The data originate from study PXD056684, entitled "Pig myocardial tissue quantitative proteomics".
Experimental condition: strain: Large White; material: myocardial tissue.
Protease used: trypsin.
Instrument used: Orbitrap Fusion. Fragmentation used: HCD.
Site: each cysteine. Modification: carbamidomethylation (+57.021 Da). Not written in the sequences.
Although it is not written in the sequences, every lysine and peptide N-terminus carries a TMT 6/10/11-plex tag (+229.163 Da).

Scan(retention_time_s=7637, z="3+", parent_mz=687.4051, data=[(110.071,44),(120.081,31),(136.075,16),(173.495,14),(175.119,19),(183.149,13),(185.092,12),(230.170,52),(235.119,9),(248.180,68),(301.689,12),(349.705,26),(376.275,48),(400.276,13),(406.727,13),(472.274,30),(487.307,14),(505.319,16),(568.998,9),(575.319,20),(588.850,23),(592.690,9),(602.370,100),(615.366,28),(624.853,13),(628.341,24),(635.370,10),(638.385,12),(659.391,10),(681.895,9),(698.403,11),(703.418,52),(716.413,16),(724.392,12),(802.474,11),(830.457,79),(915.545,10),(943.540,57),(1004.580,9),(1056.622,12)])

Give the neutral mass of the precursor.
(m/z − 1.00728) × 3 = 2059.193 Da.

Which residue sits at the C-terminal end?
Residue: lysine (K).

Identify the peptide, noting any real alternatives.
GISQTNLITTVTPEK - 99%

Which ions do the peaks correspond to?
230.170 (intact tag), 301.689 (y3(2+)), 376.275 (y1), 400.276 (b2), 487.307 (b3), 505.319 (y2), 602.370 (y3), 615.366 (b4), 698.403 (b5-H2O), 703.418 (y4), 716.413 (b5), 830.457 (b6), 915.545 (a7), 943.540 (b7), 1004.580 (y7), 1056.622 (b8)

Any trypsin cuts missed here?
There are none.

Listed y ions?
y1, y2, y3, y4 and y7.

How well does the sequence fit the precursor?
The calculated m/z comes out at 687.4050, for an error of +0.2 ppm.

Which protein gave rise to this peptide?
Protein 4.1 (EPB41L3, A0A8D0YFL2), residues 499 to 513 (not unique: other genes encoding it, 22).